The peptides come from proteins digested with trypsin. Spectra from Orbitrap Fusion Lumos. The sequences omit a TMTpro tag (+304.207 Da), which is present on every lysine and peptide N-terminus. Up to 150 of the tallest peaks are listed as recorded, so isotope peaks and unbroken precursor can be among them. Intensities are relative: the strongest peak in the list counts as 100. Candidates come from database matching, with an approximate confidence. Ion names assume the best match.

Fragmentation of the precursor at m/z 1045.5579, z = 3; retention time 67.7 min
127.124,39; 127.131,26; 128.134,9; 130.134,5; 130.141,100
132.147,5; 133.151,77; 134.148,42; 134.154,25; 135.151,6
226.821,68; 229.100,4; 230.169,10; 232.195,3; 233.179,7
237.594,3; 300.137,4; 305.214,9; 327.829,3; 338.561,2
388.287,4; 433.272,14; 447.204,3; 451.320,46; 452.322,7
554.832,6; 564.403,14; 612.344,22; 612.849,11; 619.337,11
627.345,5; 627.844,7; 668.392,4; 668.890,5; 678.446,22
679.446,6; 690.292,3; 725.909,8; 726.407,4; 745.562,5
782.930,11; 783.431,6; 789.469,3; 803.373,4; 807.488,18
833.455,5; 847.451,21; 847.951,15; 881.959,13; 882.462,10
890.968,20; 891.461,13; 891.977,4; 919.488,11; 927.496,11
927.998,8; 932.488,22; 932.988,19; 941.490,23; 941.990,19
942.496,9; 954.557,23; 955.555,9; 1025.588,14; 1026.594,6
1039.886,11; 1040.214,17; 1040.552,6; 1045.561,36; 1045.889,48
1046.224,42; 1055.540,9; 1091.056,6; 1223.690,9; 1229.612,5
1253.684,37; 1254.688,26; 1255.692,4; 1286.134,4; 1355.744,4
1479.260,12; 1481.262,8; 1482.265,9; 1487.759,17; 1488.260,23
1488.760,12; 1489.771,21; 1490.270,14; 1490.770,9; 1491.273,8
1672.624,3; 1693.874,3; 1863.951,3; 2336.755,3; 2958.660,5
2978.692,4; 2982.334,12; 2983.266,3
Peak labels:
mz,ion
451.32,y1 +K
564.40,y2 +I
678.45,y3 +N
807.49,y4 +E
954.56,y5 +F
1025.59,y6 +A
1253.68,y8 +PM
627.35,y8^2+
882.46,y18^3+
433.27,b1 +Q
619.34,b3 +GE
554.83,b5^2+ +GK
1223.69,b6 +D
612.34,b6^2+
668.89,b7^2+ +L
725.91,b8^2+ +N
782.93,b9^2+ +N
847.45,b10^2+ +E
890.97,b11^2+ +S
941.49,b12^2+ +T
1055.54,b14^2+ +PM
1091.06,b15^2+ +A
1286.13,b18^2+ +FEN
881.96,b11-H2O^2+
1863.95,b12-H2O
932.49,b12-H2O^2+
1039.89,parent-NH3^3+
1045.56,parent^3+
229.10,int(PM)
300.14,int(PMA)
447.20,int(PMAF)
690.29,int(PMAFEN)
305.21,cleaved tag
127.12,reporter ion
127.13,reporter ion
128.13,reporter ion
130.13,reporter ion
130.14,reporter ion
132.15,reporter ion
133.15,reporter ion
134.15,reporter ion
134.15,reporter ion
135.15,reporter ion
452.32,y1 13C
612.85,b6^2+ 13C
627.84,y8^2+ 13C
679.45,y3 13C
726.41,b8^2+ 13C
783.43,b9^2+ 13C
847.95,b10^2+ 13C
891.46,b11^2+ 13C
932.99,b12-H2O^2+ 13C
941.99,b12^2+ 13C
942.50,b12^2+ 13C2
955.56,y5 13C
1026.59,y6 13C
1040.21,parent-NH3^3+ 13C
1040.55,parent-NH3^3+ 13C2
1045.89,parent^3+ 13C
1046.22,parent^3+ 13C2
1254.69,y8 13C
1255.69,y8 13C2
Candidates, best first:
1. QGEGKDLNNESTPMAFENIK - high
PTMs: only the fixed ones; Formula: C117[13C]21H223N29[15N]6O44S; Calculated mass: 3133.6535 Da; Precursor error: -0.5 ppm; Matched intensity: 76%; Cleavages seen: 17 of 19; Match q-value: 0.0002; Measured neutral mass: 3133.652 Da